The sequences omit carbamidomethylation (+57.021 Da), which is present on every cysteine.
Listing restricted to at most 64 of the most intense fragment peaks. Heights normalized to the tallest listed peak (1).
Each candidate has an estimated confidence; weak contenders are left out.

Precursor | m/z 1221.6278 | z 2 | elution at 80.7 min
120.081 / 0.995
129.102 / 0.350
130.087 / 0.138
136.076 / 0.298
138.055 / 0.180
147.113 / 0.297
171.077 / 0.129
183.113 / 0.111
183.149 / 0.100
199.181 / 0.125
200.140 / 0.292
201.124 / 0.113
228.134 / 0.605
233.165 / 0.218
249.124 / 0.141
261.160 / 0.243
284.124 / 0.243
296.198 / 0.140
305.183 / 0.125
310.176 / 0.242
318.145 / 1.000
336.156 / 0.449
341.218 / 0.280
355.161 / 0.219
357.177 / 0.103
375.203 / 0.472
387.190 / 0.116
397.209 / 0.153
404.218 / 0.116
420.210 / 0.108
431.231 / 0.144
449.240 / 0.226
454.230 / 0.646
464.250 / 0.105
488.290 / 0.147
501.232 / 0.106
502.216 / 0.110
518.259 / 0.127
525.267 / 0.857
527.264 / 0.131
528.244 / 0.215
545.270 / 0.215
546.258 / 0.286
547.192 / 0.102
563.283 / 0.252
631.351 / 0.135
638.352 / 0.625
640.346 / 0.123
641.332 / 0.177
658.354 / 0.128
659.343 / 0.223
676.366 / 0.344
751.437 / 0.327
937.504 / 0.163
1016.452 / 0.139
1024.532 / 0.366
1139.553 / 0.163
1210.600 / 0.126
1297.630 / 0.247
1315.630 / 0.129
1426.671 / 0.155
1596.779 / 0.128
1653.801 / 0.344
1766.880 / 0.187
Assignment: STFLNILGGLESADSGEIIAGSYK (near certain)
Modifications: none; Monoisotopic mass: 2441.2326 Da; Cleavages seen: 19 of 23; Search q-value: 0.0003; Source protein: Lipoprotein-releasing system ATP-binding protein LolD (lolD, Q73L25); Protein's organism: Treponema denticola; Neutral mass: 2441.241 Da
Identified fragments:
mz,ion
120.081,imm(F)
129.102,y1-H2O
130.087,y1-NH3
136.076,imm(Y)
147.113,y1
171.077,b2-H2O
200.140,int. LN-CO
228.134,int. LN
233.165,int. FL-CO
249.124,int. TF
261.160,int. FL
310.176,y2
318.145,b3-H2O
336.156,b3
341.218,int. LNI
357.177,int. GGLE
375.203,int. FLN
387.190,int. GLES
397.209,y3
431.231,b4-H2O
449.240,b4
454.230,y4
488.290,int. FLNI
525.267,y5
545.270,b5-H2O
546.258,b5-NH3
563.283,b5
638.352,y6
658.354,b6-H2O
659.343,b6-NH3
676.366,b6
751.437,y7
937.504,y9
1024.532,y10
1139.553,y11
1210.600,y12
1297.630,y13
1426.671,y14
1596.779,y16
1653.801,y17
1766.880,y18

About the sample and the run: Taxon: Treponema denticola ATCC 35405. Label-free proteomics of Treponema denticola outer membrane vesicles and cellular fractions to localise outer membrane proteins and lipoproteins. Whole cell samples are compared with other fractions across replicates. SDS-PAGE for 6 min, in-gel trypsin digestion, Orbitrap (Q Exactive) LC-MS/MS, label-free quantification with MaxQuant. Recorded for this sample: strain: ATCC 35405. Proteins were digested with trypsin. Fragmentation: HCD; instrument: Q Exactive.